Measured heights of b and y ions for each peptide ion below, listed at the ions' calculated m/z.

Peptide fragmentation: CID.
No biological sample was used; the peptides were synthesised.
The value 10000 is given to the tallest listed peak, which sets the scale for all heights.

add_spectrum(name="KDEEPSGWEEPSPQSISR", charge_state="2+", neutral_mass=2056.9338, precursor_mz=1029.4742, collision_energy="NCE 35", peak_list=[(375.235, 100, "y3"), (462.267, 300, "y4"), (502.214, 600, "b4"), (686.299, 700, "b6"), (687.378, 2000, "y6"), (743.321, 300, "b7"), (774.410, 500, "y7"), (778.871, 1200, "y14^2"), (843.392, 100, "y15^2"), (871.463, 10000, "y8"), (898.902, 200, "b16^2"), (907.913, 400, "y16^2"), (929.400, 1100, "b8"), (965.427, 400, "y17^2"), (1000.506, 3601, "y9"), (1058.443, 1300, "b9"), (1129.548, 3000, "y10"), (1187.485, 3601, "b10"), (1284.538, 100, "b11"), (1315.628, 1200, "y11"), (1371.570, 800, "b12"), (1372.649, 1600, "y12"), (1459.681, 600, "y13"), (1556.734, 6699, "y14"), (1596.681, 300, "b14"), (1685.777, 500, "y15"), (1796.797, 400, "b16"), (1814.819, 400, "y16"), (1883.829, 200, "b17"), (1929.846, 300, "y17")])

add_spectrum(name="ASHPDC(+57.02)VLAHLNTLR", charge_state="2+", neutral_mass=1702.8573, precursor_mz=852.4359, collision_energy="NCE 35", peak_list=[(296.135, 975, "b3"), (389.251, 488, "y3"), (393.188, 1708, "b4"), (469.283, 488, "y8^2"), (476.221, 732, "b9^2"), (503.294, 732, "y4"), (508.215, 1708, "b5"), (598.832, 1708, "y10^2"), (601.293, 488, "b11^2"), (616.378, 2683, "y5"), (656.346, 1219, "y11^2"), (658.314, 732, "b12^2"), (668.246, 488, "b6"), (704.872, 6587, "y12^2"), (708.838, 488, "b13^2"), (753.437, 6831, "y6"), (765.380, 1464, "b14^2"), (767.314, 1708, "b7"), (773.401, 6831, "y13^2"), (816.917, 6587, "y14^2"), (824.474, 10000, "y7"), (880.398, 1951, "b8"), (937.558, 4634, "y8"), (951.435, 2439, "b9"), (1036.626, 488, "y9"), (1088.494, 1708, "b10"), (1196.657, 2927, "y10"), (1201.578, 975, "b11"), (1311.684, 2927, "y11"), (1315.621, 732, "b12"), (1408.737, 9023, "y12"), (1529.753, 732, "b14")])

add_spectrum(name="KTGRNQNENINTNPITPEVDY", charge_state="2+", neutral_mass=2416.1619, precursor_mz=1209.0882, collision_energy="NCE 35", peak_list=[(396.177, 200, "y3"), (525.219, 100, "y4"), (557.315, 200, "b5"), (622.272, 5898, "y5"), (685.374, 300, "b6"), (723.320, 2600, "y6"), (742.864, 300, "b13^2"), (791.390, 200, "b14^2"), (799.417, 500, "b7"), (847.932, 900, "b15^2"), (898.456, 2800, "b16^2"), (928.460, 1400, "b8"), (933.456, 3999, "y8"), (946.982, 200, "b17^2"), (1011.504, 1700, "b18^2"), (1042.502, 800, "b9"), (1047.499, 800, "y9"), (1061.038, 1899, "b19^2"), (1094.517, 300, "y19^2"), (1118.551, 10000, "b20^2"), (1145.041, 400, "y20^2"), (1148.547, 200, "y10"), (1155.587, 2400, "b10"), (1262.590, 400, "y11"), (1269.629, 1200, "b11"), (1370.677, 800, "b12"), (1375.674, 100, "y12"), (1484.720, 7900, "b13"), (1489.717, 200, "y13"), (1581.773, 300, "b14"), (1694.857, 4099, "b15"), (1795.905, 3501, "b16")])

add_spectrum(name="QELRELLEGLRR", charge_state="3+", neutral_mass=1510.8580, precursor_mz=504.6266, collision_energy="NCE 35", peak_list=[(175.119, 1856, "y1"), (251.166, 5254, "y4^2"), (258.108, 412, "b2"), (315.688, 928, "y5^2"), (328.672, 103, "b5^2"), (331.220, 309, "y2"), (371.193, 515, "b3"), (372.230, 928, "y6^2"), (385.214, 206, "b6^2"), (428.772, 4019, "y7^2"), (441.756, 618, "b7^2"), (444.304, 206, "y3"), (493.293, 10000, "y8^2"), (527.294, 206, "b4"), (534.788, 206, "b9^2"), (571.344, 309, "y9^2"), (591.330, 103, "b10^2"), (627.886, 1546, "y10^2"), (630.368, 1030, "y5"), (656.336, 1237, "b5"), (669.380, 2783, "b11^2"), (692.407, 309, "y11^2"), (743.452, 206, "y6"), (769.420, 618, "b6"), (882.504, 412, "b7"), (1011.547, 1340, "b8")])

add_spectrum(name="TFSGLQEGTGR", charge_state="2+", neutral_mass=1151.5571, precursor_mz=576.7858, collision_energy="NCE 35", peak_list=[(175.119, 700, "y1"), (232.140, 700, "y2"), (249.123, 2700, "b2"), (324.159, 200, "y6^2"), (333.188, 700, "y3"), (336.155, 600, "b3"), (380.701, 200, "y7^2"), (390.210, 2900, "y4"), (393.177, 200, "b4"), (452.728, 3799, "y9^2"), (506.261, 1400, "b5"), (519.252, 3101, "y5"), (526.262, 900, "y10^2"), (634.320, 700, "b6"), (647.311, 4399, "y6"), (760.395, 800, "y7"), (763.362, 800, "b7"), (817.416, 2500, "y8"), (820.384, 300, "b8"), (904.448, 10000, "y9"), (921.431, 200, "b9"), (978.453, 500, "b10")])